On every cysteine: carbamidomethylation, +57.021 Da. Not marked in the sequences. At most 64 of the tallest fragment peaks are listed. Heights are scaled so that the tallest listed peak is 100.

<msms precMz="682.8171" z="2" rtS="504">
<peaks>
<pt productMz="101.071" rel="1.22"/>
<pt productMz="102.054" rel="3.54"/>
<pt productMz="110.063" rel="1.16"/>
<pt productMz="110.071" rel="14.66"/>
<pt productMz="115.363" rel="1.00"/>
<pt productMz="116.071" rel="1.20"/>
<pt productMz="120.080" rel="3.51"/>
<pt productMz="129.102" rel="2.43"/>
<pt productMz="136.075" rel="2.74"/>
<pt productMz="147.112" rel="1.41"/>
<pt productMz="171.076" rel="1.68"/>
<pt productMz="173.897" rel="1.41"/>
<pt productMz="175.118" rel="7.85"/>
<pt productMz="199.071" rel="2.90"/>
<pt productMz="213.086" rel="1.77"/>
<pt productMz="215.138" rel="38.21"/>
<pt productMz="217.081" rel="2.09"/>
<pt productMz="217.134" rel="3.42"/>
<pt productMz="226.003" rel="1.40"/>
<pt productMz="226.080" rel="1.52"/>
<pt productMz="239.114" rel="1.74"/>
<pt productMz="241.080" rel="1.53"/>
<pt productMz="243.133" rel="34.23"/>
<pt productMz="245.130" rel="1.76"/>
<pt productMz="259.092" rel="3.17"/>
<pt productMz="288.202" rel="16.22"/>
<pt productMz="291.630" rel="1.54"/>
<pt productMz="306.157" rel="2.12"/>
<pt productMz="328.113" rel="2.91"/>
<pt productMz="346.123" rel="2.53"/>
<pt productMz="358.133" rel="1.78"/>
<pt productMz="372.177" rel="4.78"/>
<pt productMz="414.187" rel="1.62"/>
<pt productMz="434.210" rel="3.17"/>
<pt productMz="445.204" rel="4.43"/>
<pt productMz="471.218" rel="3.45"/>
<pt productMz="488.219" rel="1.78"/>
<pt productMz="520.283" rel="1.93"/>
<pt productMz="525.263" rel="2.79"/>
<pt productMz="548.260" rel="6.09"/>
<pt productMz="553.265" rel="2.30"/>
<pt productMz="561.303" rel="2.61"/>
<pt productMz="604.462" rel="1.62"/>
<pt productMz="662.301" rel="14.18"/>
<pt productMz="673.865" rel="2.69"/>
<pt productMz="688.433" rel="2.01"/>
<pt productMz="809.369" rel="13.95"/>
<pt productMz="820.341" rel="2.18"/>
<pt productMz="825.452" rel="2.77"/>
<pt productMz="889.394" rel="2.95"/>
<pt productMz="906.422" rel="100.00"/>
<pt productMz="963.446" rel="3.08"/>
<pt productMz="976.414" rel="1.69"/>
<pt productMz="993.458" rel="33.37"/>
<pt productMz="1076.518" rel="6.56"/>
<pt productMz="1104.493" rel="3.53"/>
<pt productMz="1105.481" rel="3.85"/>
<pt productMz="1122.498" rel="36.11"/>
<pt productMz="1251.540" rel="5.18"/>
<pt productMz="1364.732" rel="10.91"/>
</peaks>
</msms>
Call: LEESPFNNQMR - almost certain, 99%
Mods: none; Share of listed intensity explained: 74%; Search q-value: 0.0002; Measured neutral mass: 1363.620 Da; Stretches of unproven order: N8-Q9
Fragment assignments: [(101.07, "imm(Q)"), (102.05, "imm(E)"), (120.08, "imm(F)"), (175.12, "y1"), (199.07, "internal ES-H2O"), (215.14, "a2"), (217.08, "internal ES"), (241.08, "internal EE-H2O"), (243.13, "b2"), (259.09, "internal EE"), (306.16, "y2"), (328.11, "internal EES-H2O"), (346.12, "internal EES"), (372.18, "b3"), (445.20, "y7-NH3++"), (548.26, "y4"), (662.30, "y5"), (809.37, "y6"), (889.39, "y7-NH3"), (906.42, "y7"), (993.46, "y8"), (1104.49, "y9-H2O"), (1122.50, "y9"), (1251.54, "y10")]

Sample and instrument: Cell line proteomes, deep-scale with peptide fractionation; LC-MS/MS on an Orbitrap Fusion Lumos; reanalysed with MaxQuant. Digestion enzyme: trypsin. The data come from Orbitrap Fusion Lumos.